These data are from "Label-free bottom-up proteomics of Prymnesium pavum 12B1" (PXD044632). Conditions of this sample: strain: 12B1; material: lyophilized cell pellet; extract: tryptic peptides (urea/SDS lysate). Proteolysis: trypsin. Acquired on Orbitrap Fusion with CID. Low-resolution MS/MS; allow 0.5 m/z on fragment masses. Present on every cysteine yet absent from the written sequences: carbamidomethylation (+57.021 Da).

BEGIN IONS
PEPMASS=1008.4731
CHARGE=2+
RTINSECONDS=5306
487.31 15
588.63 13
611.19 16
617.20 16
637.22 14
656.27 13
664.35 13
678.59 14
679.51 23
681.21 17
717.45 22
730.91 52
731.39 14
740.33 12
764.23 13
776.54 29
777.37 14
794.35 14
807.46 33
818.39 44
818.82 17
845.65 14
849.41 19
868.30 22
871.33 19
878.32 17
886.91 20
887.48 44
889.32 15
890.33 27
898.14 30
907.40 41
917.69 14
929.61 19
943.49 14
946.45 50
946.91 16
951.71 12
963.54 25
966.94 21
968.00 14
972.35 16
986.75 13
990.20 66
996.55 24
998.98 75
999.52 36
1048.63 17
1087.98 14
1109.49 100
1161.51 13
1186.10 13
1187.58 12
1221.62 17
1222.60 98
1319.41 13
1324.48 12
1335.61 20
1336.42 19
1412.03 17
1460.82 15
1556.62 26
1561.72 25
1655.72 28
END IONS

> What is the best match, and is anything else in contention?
{"STFCGQILYQTEQVDAR": "confident"}

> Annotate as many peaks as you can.
y6+ = 717.45; y7+ = 818.39; y8+ = 946.45; y9+ = 1109.49; y10+ = 1222.60; y11+ = 1335.61; b6+ = 681.21; b7+ = 794.35; b8+ = 907.40; b13+ = 1556.62; b14+ = 1655.72; b8-H2O+ = 889.32; b8-NH3+ = 890.33; precursor-H2O++ = 998.98; y11+ isotope = 1336.42